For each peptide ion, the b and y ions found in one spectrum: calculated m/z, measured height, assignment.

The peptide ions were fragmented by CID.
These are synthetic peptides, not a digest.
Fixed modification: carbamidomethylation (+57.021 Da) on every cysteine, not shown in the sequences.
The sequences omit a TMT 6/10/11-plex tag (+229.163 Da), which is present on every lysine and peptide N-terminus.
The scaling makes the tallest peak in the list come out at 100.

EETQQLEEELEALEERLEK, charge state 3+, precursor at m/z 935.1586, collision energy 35
359.21 26 b1
376.28 45 y1
387.76 44 y4(2+)
452.28 50 y5(2+)
488.26 43 b2
505.32 24 y2
516.80 6 y6(2+)
573.34 8 y7(2+)
589.30 22 b3
608.86 57 y8(2+)
618.40 38 y3
717.36 41 b4
774.50 13 y4
845.42 81 b5
858.96 69 y12(2+)
903.55 34 y5
923.49 18 y13(2+)
958.50 53 b6
980.03 45 y14(2+)
1032.59 21 y6
1044.06 13 y15(2+)
1087.55 58 b7
1093.54 29 b16(2+)
1108.09 19 y16(2+)
1145.67 18 y7
1150.08 23 b17(2+)
1158.61 82 y17(2+)
1214.60 100 b18(2+)
1216.59 62 b8
1223.13 61 y18(2+)
1345.75 48 y9
1458.72 18 b10
1587.88 25 y11
1658.80 8 b12
1716.92 4 y12
1771.88 5 b13
1845.96 4 y13
1900.92 6 b14
1959.05 2 y14

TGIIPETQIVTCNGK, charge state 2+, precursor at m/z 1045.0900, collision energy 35
331.22 3 b1
376.28 5 y1
388.24 15 b2
433.30 3 y2
501.32 44 b3
547.34 4 y3
614.41 49 b4
689.86 2 y10(2+)
707.37 9 y4
711.46 1 b5
738.39 3 y11(2+)
808.42 25 y5
840.50 8 b6
879.98 2 y14(2+)
907.49 18 y6
941.55 4 b7
1020.57 8 y7
1069.61 6 b8
1148.63 5 y8
1182.69 11 b9
1249.68 12 y9
1281.76 11 b10
1378.72 3 y10
1382.81 3 b11
1475.77 100 y11
1588.86 11 y12
1656.88 2 b13
1701.94 1 y13
1713.90 2 b14
1758.96 3 y14

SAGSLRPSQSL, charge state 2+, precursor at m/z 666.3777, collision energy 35
317.20 31 b1
388.24 25 b2
401.24 69 b6(2+)
445.26 19 b3
493.29 12 b8(2+)
531.28 88 y5
532.29 50 b4
557.31 62 b9(2+)
600.83 100 b10(2+)
645.38 69 b5
687.38 12 y6
800.46 19 y7
801.48 75 b6
887.49 19 y8
944.52 62 y9
1015.55 75 y10

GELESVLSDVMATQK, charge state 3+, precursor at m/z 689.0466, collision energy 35
376.28 100 y1
404.23 6 y5(2+)
416.23 2 b2
504.33 81 y2
529.32 3 b3
605.38 66 y3
611.34 2 y9(2+)
658.36 53 b4
660.87 5 y10(2+)
676.42 37 y4
745.39 5 b5
807.46 35 y5
844.46 44 b6
906.53 3 y6
957.55 23 b7
1021.55 2 y7
1044.58 5 b8
1159.60 26 b9
1258.67 19 b10
1389.71 6 b11

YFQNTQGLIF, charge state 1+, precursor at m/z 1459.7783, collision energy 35
540.30 3 b2
668.36 7 b3
782.40 9 b4
883.45 11 b5
1011.51 21 b6
1067.55 1 y9
1068.53 21 b7
1181.62 77 b8
1294.70 100 b9

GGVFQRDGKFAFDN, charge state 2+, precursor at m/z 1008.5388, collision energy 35
702.41 4 b9(2+)
775.95 4 b10(2+)
811.46 7 b11(2+)
874.51 2 b6
885.00 9 b12(2+)
942.51 100 b13(2+)
970.52 2 y6
989.54 20 b7
1027.54 10 y7

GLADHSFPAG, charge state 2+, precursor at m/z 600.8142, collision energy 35
244.13 40 y3
362.20 6 b5(2+)
391.20 14 y4
405.72 20 b6(2+)
471.31 4 b3
478.23 2 y5
479.25 21 b7(2+)
527.78 16 b8(2+)
563.30 27 b9(2+)
586.34 12 b4
615.29 3 y6
723.40 14 b5
810.43 19 b6
957.50 100 b7

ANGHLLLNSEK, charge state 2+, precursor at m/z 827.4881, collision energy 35
301.21 13 b1
361.71 3 b5(2+)
376.28 49 y1
415.25 24 b2
418.25 4 b6(2+)
466.78 1 y6(2+)
472.27 26 b3
474.80 3 b7(2+)
505.32 17 y2
523.33 2 y7(2+)
531.82 2 b8(2+)
575.33 3 b9(2+)
592.35 56 y3
609.33 77 b4
620.37 2 y9(2+)
639.85 3 b10(2+)
677.39 13 y10(2+)
706.39 84 y4
722.41 100 b5
819.48 100 y5
835.50 43 b6
932.56 99 y6
948.58 49 b7
1045.65 64 y7
1062.63 37 b8
1149.66 9 b9
1182.70 25 y8
1239.73 20 y9
1278.70 37 b10
1353.77 16 y10

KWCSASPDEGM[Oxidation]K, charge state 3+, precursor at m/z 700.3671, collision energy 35
461.23 9 y6(2+)
510.79 18 b4(2+)
546.31 18 b5(2+)
580.33 18 y3
589.82 100 b6(2+)
709.38 9 y4
760.38 27 b9(2+)
921.45 18 y6
1178.64 9 b6

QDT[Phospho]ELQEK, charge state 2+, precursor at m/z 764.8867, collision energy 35
358.23 12 b1
376.28 37 y1
473.26 75 b2
505.32 26 y2
528.76 2 y6(2+)
586.28 3 y7(2+)
633.38 28 y3
654.27 7 b3
746.46 65 y4
783.31 6 b4
875.50 100 y5
896.40 23 b5
1024.45 15 b6
1056.52 30 y6
1153.50 17 b7
1171.54 9 y7